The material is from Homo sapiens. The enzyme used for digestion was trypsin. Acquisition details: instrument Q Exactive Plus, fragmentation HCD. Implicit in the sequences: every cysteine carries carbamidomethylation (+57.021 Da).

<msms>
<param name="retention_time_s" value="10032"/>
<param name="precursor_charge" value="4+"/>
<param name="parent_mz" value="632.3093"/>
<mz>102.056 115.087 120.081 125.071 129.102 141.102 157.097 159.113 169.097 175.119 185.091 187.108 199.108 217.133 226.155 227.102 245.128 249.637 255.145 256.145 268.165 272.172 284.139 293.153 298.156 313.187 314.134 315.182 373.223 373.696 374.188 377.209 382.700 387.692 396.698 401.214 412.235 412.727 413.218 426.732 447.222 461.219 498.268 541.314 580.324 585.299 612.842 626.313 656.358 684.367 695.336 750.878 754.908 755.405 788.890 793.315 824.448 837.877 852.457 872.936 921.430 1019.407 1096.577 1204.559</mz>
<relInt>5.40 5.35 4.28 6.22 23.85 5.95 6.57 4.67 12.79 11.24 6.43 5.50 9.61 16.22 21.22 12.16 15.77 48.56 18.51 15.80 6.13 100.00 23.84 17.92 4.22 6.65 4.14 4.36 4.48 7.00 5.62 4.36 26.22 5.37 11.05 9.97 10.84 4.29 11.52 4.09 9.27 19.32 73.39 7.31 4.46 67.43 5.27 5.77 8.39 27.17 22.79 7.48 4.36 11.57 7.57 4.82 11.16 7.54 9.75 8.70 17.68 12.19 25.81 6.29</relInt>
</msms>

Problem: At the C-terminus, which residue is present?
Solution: Arginine, i.e. R.

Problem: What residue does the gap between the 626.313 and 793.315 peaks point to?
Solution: The two peaks differ by 167.002; this matches serine (S) with phosphorylation, residue mass 166.998.

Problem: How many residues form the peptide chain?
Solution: 22 residues.

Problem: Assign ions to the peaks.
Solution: imm(E) 102.06 | imm(F) 120.08 | int PA-CO 141.10 | b3++ 157.10 | int VS-CO 159.11 | int PA 169.10 | y1 175.12 | int PS 185.09 | int VS 187.11 | int PE-CO 199.11 | int PF-CO 217.13 | b2 226.16 | int PE 227.10 | int PF 245.13 | y4++ 249.64 | y2-NH3 255.15 | int PW-CO 256.15 | int PAV 268.17 | y2 272.17 | int PW 284.14 | y5++ 293.15 | b3 313.19 | int PSE 314.13 | int WK 315.18 | int KPF 373.22 | b8-H3PO4++ 396.70 | y3 401.21 | int PWK 412.24 | int PFPA 413.22 | y8++ 426.73 | b9-H3PO4++ 461.22 | y4 498.27 | y5 585.30 | y11++ 612.84 | b6 626.31 | int PWKPF 656.36 | y6 684.37 | b7-H3PO4 695.34 | y7 755.41 | b14-H3PO4++ 788.89 | b7 793.32 | b14++ 837.88 | y8 852.46 | b16-H3PO4++ 872.94 | b9-H3PO4 921.43 | b9 1019.41 | y10 1096.58 | b11-H3PO4 1204.56

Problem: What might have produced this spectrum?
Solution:
  KPSPSES(ph)PEPWKPFPAVSPEPR | 0.95

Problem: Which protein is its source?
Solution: Chromosome alignment-maintaining phosphoprotein 1 (CHAMP1, Q96JM3), residues 280 to 301.

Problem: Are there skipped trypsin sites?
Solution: None present.

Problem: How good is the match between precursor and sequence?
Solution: Referenced to the computed m/z of 632.3071, the error is +3.5 ppm.